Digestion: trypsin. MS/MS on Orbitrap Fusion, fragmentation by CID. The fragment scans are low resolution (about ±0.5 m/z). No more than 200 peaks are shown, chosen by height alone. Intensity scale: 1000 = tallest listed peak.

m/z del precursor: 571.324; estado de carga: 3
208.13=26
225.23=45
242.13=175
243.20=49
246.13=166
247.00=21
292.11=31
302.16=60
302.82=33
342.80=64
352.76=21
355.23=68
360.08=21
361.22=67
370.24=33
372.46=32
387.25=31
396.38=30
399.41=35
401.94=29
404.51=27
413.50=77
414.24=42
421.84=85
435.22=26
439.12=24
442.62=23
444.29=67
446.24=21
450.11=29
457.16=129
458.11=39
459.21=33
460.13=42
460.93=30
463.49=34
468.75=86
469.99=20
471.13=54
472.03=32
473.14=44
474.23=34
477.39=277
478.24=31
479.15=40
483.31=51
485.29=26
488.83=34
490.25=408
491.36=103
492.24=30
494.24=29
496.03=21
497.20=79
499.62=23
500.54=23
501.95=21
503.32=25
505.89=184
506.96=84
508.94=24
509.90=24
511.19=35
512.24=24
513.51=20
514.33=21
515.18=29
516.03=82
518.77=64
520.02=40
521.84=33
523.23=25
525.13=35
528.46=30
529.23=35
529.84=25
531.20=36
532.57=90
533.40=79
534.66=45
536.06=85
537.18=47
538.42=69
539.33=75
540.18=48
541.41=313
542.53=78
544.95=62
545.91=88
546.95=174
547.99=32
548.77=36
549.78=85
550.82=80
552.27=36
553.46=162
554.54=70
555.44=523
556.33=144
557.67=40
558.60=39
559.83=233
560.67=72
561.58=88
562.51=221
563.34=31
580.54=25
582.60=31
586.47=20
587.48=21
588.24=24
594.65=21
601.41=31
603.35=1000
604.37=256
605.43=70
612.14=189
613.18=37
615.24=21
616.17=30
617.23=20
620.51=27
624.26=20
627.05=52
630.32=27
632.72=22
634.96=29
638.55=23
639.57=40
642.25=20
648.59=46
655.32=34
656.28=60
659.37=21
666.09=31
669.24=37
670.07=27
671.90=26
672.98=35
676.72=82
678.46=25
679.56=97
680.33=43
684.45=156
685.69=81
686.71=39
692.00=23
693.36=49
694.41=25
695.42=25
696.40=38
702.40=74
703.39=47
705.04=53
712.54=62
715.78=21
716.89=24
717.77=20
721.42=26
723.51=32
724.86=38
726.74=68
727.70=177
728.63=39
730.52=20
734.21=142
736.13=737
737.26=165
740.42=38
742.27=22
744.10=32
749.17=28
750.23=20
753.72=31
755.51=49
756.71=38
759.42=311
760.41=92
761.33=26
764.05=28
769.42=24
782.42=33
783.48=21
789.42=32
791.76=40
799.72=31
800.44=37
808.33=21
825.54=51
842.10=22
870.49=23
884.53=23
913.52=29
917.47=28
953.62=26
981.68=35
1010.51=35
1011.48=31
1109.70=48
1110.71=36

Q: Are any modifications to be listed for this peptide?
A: No, none.

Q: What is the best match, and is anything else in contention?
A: LQIKVNEQGVIEDAR (0.99)

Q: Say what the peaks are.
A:
m/z 242.13: b2
m/z 246.13: y2
m/z 355.23: b3
m/z 361.22: y3
m/z 468.75: b8-NH3 2+ or b8-H2O 2+
m/z 477.39: b8 2+
m/z 483.31: b4
m/z 490.25: y4
m/z 491.36: y4 isotope
m/z 505.89: b9 2+
m/z 555.44: b10 2+
m/z 603.35: y5
m/z 604.37: y5 isotope
m/z 612.14: b11 2+
m/z 676.72: b12 2+
m/z 679.56: y12 2+
m/z 684.45: y6-H2O
m/z 702.40: y6
m/z 734.21: b13 2+
m/z 736.13: y13 2+
m/z 759.42: y7
m/z 760.41: y7 isotope
m/z 825.54: b7
m/z 953.62: b8
m/z 1109.70: b10
m/z 1110.71: b10 isotope

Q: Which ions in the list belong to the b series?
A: b2, b3, b4, b7, b8, b9, b10, b11, b12 and b13.

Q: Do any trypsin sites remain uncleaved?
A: Missed sites: 1, after K4.

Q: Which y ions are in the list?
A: y2, y3, y4, y5, y6, y7, y12 and y13.